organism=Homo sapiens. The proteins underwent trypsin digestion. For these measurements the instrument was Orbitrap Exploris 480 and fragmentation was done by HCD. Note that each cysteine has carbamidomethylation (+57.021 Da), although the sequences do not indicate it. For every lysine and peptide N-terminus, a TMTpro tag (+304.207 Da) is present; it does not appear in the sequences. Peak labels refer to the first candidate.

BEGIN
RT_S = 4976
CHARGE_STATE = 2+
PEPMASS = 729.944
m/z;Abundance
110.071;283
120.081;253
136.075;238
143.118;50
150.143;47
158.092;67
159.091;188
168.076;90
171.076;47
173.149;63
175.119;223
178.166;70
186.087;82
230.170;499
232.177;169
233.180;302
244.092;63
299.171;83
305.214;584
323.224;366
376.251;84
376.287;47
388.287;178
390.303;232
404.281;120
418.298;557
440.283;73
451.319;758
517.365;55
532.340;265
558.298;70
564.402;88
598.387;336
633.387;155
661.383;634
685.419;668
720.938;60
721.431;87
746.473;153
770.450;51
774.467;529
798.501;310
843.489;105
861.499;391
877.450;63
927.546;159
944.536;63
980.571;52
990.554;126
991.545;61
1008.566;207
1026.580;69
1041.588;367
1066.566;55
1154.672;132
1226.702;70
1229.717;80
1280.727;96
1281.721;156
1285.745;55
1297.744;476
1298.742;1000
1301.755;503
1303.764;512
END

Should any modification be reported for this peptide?
No, none to report.

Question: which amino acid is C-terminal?
It is lysine (K).

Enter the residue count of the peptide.
Peptide length = 7 residues.

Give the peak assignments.
mz,ion
120.08,immonium F
244.09,int. NE
305.21,tag ion
390.30,a1
418.30,b1
451.32,y1
532.34,b2
598.39,y2
633.39,a3
661.38,b3
685.42,y3
720.94,p-H2O++
721.43,p-NH3++
746.47,a4
774.47,b4
798.50,y4
843.49,b5-H2O
861.50,b5
927.55,y5
980.57,a6
990.55,b6-H2O
991.55,b6-NH3
1008.57,b6
1041.59,y6

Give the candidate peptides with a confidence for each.
LNELSFK 0.98

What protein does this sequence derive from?
Apolipoprotein B-100 (APOB, P04114), residues 2404 to 2410 (not unique: other genes encoding it, 1).

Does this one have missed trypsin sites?
Zero.